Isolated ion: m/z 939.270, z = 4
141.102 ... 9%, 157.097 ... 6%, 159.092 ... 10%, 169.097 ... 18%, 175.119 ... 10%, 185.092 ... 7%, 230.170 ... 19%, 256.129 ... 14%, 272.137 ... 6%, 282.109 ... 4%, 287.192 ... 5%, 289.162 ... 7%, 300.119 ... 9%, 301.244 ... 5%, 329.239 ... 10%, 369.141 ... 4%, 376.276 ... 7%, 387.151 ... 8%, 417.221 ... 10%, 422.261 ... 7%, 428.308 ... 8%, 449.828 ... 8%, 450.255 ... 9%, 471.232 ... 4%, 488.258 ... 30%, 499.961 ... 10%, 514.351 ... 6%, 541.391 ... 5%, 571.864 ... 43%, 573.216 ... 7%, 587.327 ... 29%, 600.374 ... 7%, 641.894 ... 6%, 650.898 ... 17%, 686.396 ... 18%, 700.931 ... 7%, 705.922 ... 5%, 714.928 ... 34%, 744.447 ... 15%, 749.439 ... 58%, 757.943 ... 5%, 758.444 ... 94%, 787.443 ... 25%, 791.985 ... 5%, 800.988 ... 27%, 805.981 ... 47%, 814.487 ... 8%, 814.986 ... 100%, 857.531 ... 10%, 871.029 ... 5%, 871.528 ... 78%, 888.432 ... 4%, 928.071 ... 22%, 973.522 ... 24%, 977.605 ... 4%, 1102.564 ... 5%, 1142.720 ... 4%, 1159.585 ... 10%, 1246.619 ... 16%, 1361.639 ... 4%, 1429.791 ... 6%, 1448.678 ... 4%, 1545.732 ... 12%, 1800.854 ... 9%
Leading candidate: (+229.16)-VVIK(+229.16)EDGTQSLIIVPASPSDSGEWTVVAQNR - very strong
Modified residues: a TMT 6/10/11-plex tag on the N-terminus and a TMT 6/10/11-plex tag on K4
Chemical formula: C160[13C]8H275N41[15N]2O53
Calculated monoisotopic mass: 3753.0354 Da
Bonds covered: 28 of 30
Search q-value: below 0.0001
Source protein: Titin (Ttn, A2ASS6)
Position in protein: 1511-1541
Residues the ladder does not order: P15-S17
Ion assignments: y1 175.119 | y2 289.162 | y3 417.221 | y4 488.258 | y5 587.327 | y6 686.396 | y7 787.443 | y8 973.522 | y9 1102.564 | y10 1159.585 | y11 1246.619 | y12 1361.639 | y13 1448.678 | y14 1545.732 | y17 1800.854 | b1 329.239 | b2 428.308 | b3 541.391 | b4^2 449.828 | b5^2 514.351 | b6 1142.720 | b6^2 571.864 | b7^2 600.374 | b8^2 650.898 | b9^2 714.928 | b10^2 758.444 | b11^2 814.986 | b12^2 871.528 | b13^2 928.071 | b14^2 977.605 | y2-NH3 272.137 | y4-NH3 471.232 | b8-H2O^2 641.894 | b9-H2O^2 705.922 | b10-H2O^2 749.439 | b11-H2O^2 805.981 | a1 301.244 | int. PA-CO 141.102 | int. SP-CO 157.097 | int. PA 169.097 | int. SP 185.092 | int. PAS 256.129 | int. PSD-H2O 282.109 | int. PSD 300.119 | int. SPSD 387.151 | int. PSDSGE 573.216 | imm(W) 159.092 | tag ion 230.170

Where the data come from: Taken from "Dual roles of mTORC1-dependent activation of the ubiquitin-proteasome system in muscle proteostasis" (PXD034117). Origin (species): Mus musculus. The sample: material: skeletal muscle. Digestion: trypsin. What were the spectra measured on? Q Exactive HF.